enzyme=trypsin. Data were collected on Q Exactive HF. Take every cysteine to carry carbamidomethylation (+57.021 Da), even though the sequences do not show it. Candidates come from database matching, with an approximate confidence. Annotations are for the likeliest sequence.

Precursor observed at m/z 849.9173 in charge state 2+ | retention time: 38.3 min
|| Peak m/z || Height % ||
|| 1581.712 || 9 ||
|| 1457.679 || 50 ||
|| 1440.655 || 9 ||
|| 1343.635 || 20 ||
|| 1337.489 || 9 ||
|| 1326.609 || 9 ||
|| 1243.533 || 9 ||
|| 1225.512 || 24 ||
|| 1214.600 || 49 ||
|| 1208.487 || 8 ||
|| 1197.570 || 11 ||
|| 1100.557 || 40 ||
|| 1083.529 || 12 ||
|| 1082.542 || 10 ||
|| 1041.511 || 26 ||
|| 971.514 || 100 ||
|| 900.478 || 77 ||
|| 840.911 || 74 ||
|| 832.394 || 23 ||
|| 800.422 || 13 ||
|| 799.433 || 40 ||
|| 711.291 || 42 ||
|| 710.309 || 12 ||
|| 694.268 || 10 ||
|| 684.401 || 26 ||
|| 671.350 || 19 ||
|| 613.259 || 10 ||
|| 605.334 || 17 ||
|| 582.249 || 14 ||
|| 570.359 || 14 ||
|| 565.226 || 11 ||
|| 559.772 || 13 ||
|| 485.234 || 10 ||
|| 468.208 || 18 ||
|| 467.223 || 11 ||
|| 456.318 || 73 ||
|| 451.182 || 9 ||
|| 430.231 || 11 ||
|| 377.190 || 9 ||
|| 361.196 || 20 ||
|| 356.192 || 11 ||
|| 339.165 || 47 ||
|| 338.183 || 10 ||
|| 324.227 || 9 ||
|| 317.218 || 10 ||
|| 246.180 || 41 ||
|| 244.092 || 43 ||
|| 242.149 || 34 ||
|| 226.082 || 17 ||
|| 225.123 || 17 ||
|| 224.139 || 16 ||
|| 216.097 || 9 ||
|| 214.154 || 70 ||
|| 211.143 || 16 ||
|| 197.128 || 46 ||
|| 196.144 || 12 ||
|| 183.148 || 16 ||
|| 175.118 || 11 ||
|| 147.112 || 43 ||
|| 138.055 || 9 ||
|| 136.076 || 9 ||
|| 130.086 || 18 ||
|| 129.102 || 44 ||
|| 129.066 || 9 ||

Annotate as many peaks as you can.
ion	m/z
y1 +K	147.112
y2 +V	246.180
y4 +PI	456.318
y5 +N	570.359
y6 +N	684.401
y7 +D	799.433
y8 +T	900.478
y9 +A	971.514
y10 +E	1100.557
y11 +N	1214.600
y12 +E	1343.635
y13 +N	1457.679
b2 +QL	242.149
b3 +N	356.192
b4 +E	485.234
y1-H2O	129.102
y1-NH3	130.086
y10-H2O	1082.542
y10-NH3	1083.529
y11-NH3	1197.570
y12-NH3	1326.609
y13-NH3	1440.655
b2-H2O	224.139
b2-NH3	225.123
b3-H2O	338.183
b3-NH3	339.165
b4-H2O	467.223
b4-NH3	468.208
b5-NH3	582.249
b6-H2O	710.309
b6-NH3	711.291
b11-H2O	1225.512
a2	214.154
precursor-H2O++	840.911
int(PI-CO)	183.148
int(PI)	211.143
int(NE-CO)	216.097
int(NE-H2O)	226.082
int(NE)	244.092

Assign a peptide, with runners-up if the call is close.
QLNENEATDNNPIVK, 99%